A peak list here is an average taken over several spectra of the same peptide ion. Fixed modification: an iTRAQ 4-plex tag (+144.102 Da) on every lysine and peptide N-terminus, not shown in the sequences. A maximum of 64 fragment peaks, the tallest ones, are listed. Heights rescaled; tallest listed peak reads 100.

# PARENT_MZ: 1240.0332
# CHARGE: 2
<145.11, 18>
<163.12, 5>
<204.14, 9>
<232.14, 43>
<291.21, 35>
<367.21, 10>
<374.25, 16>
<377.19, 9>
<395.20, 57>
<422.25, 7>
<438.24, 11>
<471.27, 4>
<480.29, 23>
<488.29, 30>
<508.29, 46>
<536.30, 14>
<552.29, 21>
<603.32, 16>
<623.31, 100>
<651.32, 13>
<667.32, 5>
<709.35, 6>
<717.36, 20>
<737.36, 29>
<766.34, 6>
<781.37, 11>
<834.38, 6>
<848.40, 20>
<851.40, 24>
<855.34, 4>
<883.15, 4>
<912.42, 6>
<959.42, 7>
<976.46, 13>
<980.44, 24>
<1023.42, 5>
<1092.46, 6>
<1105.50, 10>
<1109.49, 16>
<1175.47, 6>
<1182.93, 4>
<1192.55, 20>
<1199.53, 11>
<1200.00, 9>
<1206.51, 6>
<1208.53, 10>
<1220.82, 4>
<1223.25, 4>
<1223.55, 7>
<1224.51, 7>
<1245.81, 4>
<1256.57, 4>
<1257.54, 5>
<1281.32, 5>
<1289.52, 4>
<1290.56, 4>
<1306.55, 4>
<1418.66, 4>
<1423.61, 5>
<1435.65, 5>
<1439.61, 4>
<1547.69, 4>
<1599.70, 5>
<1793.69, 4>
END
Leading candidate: SYLDNNEENSEQMNDNM(ox)K
Probability correct: 70%
Next best: SYLDNNEENSEQM(ox)NDNMK [25%]
Fragment annotation under the best match:
m/z 145.11: cleaved tag
m/z 204.14: a1
m/z 232.14: b1
m/z 291.21: y1
m/z 367.21: a2
m/z 374.25: y2-CH4SO
m/z 377.19: b2-H2O
m/z 395.20: b2
m/z 438.24: y2
m/z 480.29: a3
m/z 488.29: y3-CH4SO
m/z 508.29: b3
m/z 552.29: y3
m/z 603.32: y4-CH4SO
m/z 623.31: b4
m/z 667.32: y4
m/z 709.35: a5
m/z 717.36: y5-CH4SO
m/z 737.36: b5
m/z 781.37: y5
m/z 834.38: b6-NH3
m/z 848.40: y6-CH4SO
m/z 851.40: b6
m/z 976.46: y7-CH4SO
m/z 980.44: b7
m/z 1023.42: y7-NH3
m/z 1092.46: b8-NH3
m/z 1105.50: y8-CH4SO
m/z 1109.49: b8
m/z 1192.55: y9-CH4SO
m/z 1206.51: b9-NH3
m/z 1439.61: b11

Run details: Taxon: Plasmodium falciparum. Precursors were fragmented using HCD.